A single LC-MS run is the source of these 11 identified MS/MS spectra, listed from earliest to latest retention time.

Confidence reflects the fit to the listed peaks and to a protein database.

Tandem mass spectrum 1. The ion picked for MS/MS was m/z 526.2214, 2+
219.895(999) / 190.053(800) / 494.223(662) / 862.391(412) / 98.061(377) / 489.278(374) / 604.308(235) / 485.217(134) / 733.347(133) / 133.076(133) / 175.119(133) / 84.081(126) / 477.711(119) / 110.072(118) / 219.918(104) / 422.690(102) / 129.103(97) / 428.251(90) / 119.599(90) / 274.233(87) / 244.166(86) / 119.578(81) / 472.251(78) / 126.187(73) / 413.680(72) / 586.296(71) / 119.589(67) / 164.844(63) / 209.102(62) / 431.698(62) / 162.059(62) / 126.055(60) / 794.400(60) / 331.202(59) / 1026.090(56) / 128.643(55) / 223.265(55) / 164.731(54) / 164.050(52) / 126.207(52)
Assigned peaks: 84.081 imm K-NH3, 129.103 y1-H2O, 162.059 a1, 190.053 b1, 422.690 y7-H2O++, 431.698 y7++, 472.251 y4-NH3, 489.278 y4, 494.223 precursor-CH4SO++, 586.296 y5-H2O, 604.308 y5, 733.347 y6, 862.391 y7
Possible sequences:
1. (+42.01)-M(+15.99)EEDERGK, probability 0.99
Precursor error: -0.5 ppm

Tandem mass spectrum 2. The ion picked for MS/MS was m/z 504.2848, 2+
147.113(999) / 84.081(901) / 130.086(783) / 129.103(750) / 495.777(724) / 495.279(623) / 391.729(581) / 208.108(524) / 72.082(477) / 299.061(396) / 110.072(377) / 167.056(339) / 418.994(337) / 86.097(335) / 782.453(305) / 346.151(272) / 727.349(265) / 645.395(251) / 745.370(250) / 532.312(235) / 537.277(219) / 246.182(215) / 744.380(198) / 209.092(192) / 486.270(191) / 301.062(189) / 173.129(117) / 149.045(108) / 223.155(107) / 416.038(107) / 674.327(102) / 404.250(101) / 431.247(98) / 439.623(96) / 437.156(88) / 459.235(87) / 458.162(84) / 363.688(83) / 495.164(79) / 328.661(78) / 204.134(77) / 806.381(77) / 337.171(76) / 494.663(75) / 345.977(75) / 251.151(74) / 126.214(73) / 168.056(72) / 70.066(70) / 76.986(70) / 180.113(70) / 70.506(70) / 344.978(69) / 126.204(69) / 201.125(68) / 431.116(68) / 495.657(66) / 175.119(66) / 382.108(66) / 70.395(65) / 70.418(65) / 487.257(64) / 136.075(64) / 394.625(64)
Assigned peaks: 70.066 imm P, 72.082 imm V, 84.081 imm K-NH3, 86.097 imm L/I, 110.072 imm H, 129.103 y1-H2O, 130.086 y1-NH3, 147.113 y1, 208.108 b2-H2O, 209.092 b2-NH3, 223.155 int HI-CO, 246.182 y2, 251.151 int HI, 337.171 b6-H2O++, 346.151 b3-NH3, 391.729 y7++, 404.250 y4, 431.247 y8-H2O++, 459.235 b4-NH3, 495.279 precursor-H2O++, 495.777 precursor-NH3++, 532.312 y5, 645.395 y6, 674.327 b6-NH3, 744.380 b7-H2O, 745.370 b7-NH3, 782.453 y7
Possible sequences:
1. QPHIQSAVK, probability 0.99
Precursor error: -0.9 ppm
Organism: Drosophila melanogaster

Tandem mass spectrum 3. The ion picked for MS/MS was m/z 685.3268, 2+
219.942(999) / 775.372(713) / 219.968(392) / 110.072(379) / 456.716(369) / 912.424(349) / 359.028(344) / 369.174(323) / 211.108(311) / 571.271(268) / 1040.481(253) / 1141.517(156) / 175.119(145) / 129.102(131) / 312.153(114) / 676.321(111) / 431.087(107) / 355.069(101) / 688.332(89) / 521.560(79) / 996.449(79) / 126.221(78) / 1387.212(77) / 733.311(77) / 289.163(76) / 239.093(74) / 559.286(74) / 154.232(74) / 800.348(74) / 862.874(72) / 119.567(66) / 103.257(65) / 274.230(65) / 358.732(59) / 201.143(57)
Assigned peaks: 110.072 imm H, 175.119 y1, 211.108 b2-H2O, 312.153 b3-H2O, 369.174 b4-H2O, 456.716 y8++, 559.286 y5, 571.271 y11++, 676.321 precursor-H2O++, 688.332 y6, 775.372 y7, 912.424 y8, 996.449 b10, 1040.481 y10, 1141.517 y11
Possible sequences:
1. (+42.01)-SVTGAHSENAAQR, probability 0.99
Precursor error: +0.6 ppm

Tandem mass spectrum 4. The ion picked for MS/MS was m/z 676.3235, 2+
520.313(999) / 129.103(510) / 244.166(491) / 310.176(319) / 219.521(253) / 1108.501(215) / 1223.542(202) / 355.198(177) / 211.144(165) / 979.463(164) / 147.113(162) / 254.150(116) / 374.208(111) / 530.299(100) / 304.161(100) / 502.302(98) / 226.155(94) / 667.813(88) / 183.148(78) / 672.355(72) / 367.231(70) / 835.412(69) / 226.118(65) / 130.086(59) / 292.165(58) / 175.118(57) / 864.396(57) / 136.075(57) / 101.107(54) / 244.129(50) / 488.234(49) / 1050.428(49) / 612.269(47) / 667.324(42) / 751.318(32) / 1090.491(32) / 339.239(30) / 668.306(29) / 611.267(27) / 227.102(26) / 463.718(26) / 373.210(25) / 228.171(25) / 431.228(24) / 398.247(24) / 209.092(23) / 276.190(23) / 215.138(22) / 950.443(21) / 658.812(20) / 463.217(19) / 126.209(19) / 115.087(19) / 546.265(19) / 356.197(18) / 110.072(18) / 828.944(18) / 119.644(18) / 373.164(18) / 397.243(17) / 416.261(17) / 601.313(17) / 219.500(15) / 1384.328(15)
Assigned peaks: 101.107 a1, 129.103 y1-H2O, 130.086 y1-NH3, 136.075 imm Y, 147.113 y1, 226.118 b2-H2O, 226.155 y2-H2O, 227.102 b2-NH3, 244.129 b2, 244.166 y2, 355.198 y3-H2O, 373.210 y3, 463.217 int YALD, 488.234 y4, 601.313 y5, 612.269 y11++, 667.324 precursor-H2O++, 667.813 precursor-NH3++, 672.355 y6, 751.318 b7, 835.412 y7, 864.396 b8, 979.463 y9, 1090.491 y10-H2O, 1108.501 b10, 1223.542 y11
Possible sequences:
1. KDEGSYALDEPK, probability 0.99
Precursor error: +1.6 ppm
Organism: Drosophila melanogaster

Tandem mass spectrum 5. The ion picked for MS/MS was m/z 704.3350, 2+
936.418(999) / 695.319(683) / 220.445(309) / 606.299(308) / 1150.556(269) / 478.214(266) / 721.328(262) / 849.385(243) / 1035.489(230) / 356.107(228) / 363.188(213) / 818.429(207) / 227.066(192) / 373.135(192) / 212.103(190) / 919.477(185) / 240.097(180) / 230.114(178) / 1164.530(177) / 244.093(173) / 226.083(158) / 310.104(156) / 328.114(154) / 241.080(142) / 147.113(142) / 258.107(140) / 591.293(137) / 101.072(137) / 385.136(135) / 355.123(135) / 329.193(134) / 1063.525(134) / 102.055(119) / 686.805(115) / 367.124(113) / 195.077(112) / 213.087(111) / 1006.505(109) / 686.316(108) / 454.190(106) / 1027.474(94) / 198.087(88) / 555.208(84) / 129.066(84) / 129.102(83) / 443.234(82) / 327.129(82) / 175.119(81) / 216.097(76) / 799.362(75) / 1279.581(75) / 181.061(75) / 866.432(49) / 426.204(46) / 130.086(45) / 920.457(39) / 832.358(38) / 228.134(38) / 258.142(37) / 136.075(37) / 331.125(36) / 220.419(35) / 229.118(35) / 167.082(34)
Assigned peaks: 101.072 a1, 102.055 imm E, 129.102 y1-H2O, 130.086 y1-NH3, 147.113 y1, 230.114 a2, 240.097 b2-H2O, 241.080 b2-NH3, 258.107 b2, 258.142 y2-H2O, 327.129 b3-H2O, 328.114 b3-NH3, 363.188 y3, 385.136 b4-NH3, 478.214 y4, 591.293 y5, 695.319 precursor-H2O++, 799.362 b8-H2O, 818.429 y7, 919.477 y8, 1006.505 y9, 1027.474 b10-H2O, 1063.525 y10, 1150.556 y11, 1279.581 y12
Possible sequences:
1. QESGSTLNIDSEK, probability 0.99
Precursor error: +2.1 ppm
Organism: Drosophila melanogaster
Likely interfering peptide: QDEVSQDYNGPR, 2+, precursor 704.31. Ions: 175.119 y1, 244.093 b2, 329.193 y3, 373.135 b3, 443.234 y4, 606.299 y5, 721.328 y6, 849.385 y7, 936.418 y8, 1035.489 y9, 1164.530 y10

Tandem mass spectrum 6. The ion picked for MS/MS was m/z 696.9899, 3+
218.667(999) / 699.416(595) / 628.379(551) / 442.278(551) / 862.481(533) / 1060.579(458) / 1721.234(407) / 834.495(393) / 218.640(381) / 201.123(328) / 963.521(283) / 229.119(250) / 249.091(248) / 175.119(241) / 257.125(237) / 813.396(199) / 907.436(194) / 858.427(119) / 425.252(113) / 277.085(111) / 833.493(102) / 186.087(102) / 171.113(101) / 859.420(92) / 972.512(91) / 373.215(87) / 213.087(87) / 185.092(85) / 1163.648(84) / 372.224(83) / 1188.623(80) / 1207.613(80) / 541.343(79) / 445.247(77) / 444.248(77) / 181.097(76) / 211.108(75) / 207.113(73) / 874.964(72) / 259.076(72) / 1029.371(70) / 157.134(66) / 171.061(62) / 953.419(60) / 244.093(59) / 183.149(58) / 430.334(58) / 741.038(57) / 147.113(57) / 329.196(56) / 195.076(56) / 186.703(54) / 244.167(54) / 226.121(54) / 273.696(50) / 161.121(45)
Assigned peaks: 171.113 int GI, 175.119 y1, 213.087 b2-CH4SO, 244.093 int DQ, 249.091 a2, 259.076 b2-H2O, 277.085 b2, 425.252 y4-NH3, 442.278 y4, 541.343 y5, 628.379 y6, 699.416 y7, 862.481 y8, 963.521 y9, 1029.371 b9, 1060.579 y10, 1188.623 y11
Possible sequences:
1. M(+15.99)EGPM(+15.99)AHDQPTYASVPGIR, probability 0.99
Precursor error: +3.5 ppm
Organism: Drosophila melanogaster

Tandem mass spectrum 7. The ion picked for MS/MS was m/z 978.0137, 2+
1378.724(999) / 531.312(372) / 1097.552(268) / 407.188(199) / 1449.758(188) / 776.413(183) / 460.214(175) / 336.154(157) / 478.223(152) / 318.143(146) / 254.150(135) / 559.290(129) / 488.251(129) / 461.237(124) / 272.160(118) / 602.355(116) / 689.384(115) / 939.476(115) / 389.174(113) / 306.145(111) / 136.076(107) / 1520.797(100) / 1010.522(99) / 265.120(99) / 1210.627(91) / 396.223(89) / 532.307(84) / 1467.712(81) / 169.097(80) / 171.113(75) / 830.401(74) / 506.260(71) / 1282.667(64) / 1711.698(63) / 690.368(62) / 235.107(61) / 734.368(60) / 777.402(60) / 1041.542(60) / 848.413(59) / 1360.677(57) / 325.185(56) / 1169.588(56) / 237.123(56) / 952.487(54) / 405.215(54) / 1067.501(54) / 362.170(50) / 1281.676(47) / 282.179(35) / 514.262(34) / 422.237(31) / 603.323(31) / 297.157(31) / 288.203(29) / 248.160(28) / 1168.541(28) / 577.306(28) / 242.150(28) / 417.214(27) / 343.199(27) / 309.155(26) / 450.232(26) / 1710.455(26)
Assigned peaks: 136.076 imm Y, 169.097 int AP, 171.113 b2, 235.107 int YA, 237.123 int TY-CO, 254.150 b3-H2O, 265.120 int TY, 272.160 b3, 282.179 int PAI, 306.145 int YAA, 318.143 int ATY-H2O, 336.154 int ATY, 417.214 b4-H2O, 488.251 b5-H2O, 506.260 b5, 559.290 b6-H2O, 577.306 b6, 1010.522 y10, 1097.552 y11, 1210.627 y12, 1281.676 y13, 1378.724 y14, 1449.758 y15, 1520.797 y16
Possible sequences:
1. VATYAAPAISSYSTGPAISK, probability 0.90
Precursor error: +4.1 ppm
Organism: Drosophila melanogaster

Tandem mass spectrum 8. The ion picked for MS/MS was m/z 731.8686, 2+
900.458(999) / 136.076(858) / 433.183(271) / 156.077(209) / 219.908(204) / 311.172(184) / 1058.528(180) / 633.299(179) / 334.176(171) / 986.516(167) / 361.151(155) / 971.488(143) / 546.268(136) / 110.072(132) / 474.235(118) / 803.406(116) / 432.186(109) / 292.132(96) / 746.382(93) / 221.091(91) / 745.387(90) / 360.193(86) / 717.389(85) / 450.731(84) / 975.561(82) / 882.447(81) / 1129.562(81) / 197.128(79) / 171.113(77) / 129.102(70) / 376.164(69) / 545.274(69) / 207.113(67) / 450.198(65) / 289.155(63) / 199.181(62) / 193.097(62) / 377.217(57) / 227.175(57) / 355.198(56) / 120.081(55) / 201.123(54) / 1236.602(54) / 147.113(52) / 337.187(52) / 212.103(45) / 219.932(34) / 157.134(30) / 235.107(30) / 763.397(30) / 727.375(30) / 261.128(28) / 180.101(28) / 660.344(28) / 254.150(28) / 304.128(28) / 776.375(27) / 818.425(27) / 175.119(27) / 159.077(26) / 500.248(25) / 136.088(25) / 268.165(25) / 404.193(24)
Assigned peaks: 110.072 imm H, 136.076 imm Y, 156.077 y1, 159.077 int AS, 171.113 b2, 193.097 int GY-CO, 201.123 int LS, 207.113 int YA-CO, 221.091 int GY, 235.107 int YA, 268.165 int PGL, 292.132 int GYA, 334.176 b3, 355.198 int PGLS, 376.164 y3, 433.183 y4, 450.731 y9++, 474.235 b5-H2O, 545.274 b6-H2O, 546.268 y5, 633.299 y6, 746.382 y7, 803.406 y8, 882.447 y9-H2O, 900.458 y9, 971.488 y10, 1058.528 y11, 1129.562 y12
Possible sequences:
1. IGYASAPGLSLGGYH, probability 0.99
Precursor error: -1.8 ppm

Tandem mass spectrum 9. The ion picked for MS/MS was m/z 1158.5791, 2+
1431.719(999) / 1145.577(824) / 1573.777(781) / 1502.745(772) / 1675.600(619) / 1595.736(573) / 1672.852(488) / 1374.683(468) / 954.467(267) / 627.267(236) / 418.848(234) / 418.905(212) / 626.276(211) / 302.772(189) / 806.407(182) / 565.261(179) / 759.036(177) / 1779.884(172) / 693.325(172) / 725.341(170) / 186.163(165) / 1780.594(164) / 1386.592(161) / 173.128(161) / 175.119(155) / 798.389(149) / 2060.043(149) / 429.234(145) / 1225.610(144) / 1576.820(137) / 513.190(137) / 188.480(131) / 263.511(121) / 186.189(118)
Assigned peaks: 513.190 b5-H2O, 565.261 y5, 626.276 b6-H2O, 627.267 b6-NH3, 693.325 y6, 725.341 b7-H2O, 806.407 y7, 1145.577 y10, 1374.683 y13, 1431.719 y14, 1502.745 y15, 1573.777 y16, 1672.852 y17
Possible sequences:
1. ETADNIVAAGGATPLELQADMTK, probability 0.90
Precursor error: +5.2 ppm
Organism: Drosophila melanogaster

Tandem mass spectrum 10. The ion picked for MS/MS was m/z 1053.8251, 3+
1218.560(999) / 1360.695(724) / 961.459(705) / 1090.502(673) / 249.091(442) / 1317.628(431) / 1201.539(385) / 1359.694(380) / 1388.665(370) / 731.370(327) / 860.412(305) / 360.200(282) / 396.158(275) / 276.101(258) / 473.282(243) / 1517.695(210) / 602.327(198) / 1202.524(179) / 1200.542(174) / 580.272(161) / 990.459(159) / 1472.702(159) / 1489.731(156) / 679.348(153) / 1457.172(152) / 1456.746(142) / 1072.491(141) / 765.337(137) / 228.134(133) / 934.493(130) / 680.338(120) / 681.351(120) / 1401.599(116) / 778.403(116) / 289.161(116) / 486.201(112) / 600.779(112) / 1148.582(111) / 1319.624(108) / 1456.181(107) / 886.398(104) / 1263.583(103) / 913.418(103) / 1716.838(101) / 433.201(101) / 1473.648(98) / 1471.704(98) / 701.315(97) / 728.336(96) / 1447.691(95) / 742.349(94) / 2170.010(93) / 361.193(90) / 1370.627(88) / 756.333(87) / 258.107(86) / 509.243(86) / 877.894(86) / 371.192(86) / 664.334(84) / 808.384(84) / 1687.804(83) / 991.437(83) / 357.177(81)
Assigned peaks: 228.134 int VQ, 249.091 b2, 258.107 int QE, 289.161 y2, 357.177 int VQE, 360.200 y3, 371.192 int EAGL, 396.158 b3, 473.282 y4, 509.243 b4, 600.779 y10-H2O++, 602.327 y5, 701.315 b12++, 731.370 y6, 756.333 b14-H2O++, 765.337 b14++, 860.412 y7, 877.894 b16-NH3++, 886.398 b16++, 961.459 y8, 1072.491 y9-H2O, 1090.502 y9, 1200.542 y10-H2O, 1201.539 y10-NH3, 1218.560 y10, 1317.628 y11, 1388.665 y12, 1401.599 b12, 1447.691 y26-NH3++, 1456.181 y26++, 1517.695 y13, 1687.804 y15, 2170.010 y20
Possible sequences:
1. TM(+15.99)FLDTQHPQGEAGLEAVQETEEELANR, probability 0.99
Precursor error: +2.3 ppm
Organism: Drosophila melanogaster
Likely interfering peptide: GM(+15.99)ALNLEPDNVGVVVFGNDK, 2+, precursor 1052.52. Ions: 276.101 b3, 433.201 y4, 580.272 y5, 934.493 y9, 1359.694 y13

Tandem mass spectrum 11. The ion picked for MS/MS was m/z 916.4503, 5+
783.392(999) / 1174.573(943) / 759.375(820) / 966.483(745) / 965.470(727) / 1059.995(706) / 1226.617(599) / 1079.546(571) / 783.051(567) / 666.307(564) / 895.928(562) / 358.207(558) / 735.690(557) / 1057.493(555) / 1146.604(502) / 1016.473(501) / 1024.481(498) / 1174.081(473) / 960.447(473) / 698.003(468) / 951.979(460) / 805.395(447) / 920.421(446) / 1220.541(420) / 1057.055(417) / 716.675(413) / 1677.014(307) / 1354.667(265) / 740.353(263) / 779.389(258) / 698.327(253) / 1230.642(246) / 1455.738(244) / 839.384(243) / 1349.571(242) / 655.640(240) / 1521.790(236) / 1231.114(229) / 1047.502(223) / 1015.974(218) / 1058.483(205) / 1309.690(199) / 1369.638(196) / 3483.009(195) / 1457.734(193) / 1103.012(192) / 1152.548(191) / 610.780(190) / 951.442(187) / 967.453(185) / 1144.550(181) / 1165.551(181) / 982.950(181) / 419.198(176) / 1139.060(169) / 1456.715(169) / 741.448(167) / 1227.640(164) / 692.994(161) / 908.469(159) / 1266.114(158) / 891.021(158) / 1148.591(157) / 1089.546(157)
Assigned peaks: 610.780 y10++, 698.003 b18+++, 735.690 b19+++, 759.375 b20+++, 783.051 b21+++, 783.392 b21+++ iso1, 805.395 y7, 839.384 y14++, 895.928 y15++, 920.421 y8, 951.442 y16-H2O++, 960.447 y16++, 1015.974 y17-NH3++, 1016.473 y17-NH3++ iso1, 1024.481 y17++, 1057.493 b9, 1059.995 y18++, 1165.551 b21-NH3++, 1174.081 b21++, 1174.573 b31+++, 1220.541 y10, 1266.114 b23++, 1349.571 y11
Possible sequences:
1. KHEAFESDLAAHQDRVEQIAAIAQELNTLEYHDC(+57.02)VSVNAR, probability 0.90
Precursor error: +3.4 ppm
Organism: Drosophila melanogaster

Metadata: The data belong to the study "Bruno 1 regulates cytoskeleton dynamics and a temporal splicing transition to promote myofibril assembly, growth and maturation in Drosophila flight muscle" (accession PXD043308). The sample was sourced from Drosophila melanogaster. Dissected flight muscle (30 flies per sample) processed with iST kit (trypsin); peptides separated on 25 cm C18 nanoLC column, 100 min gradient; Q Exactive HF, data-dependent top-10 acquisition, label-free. Experimental condition: material: flight muscle. Digestion: trypsin. Instrument = Q Exactive HF; fragmentation = HCD.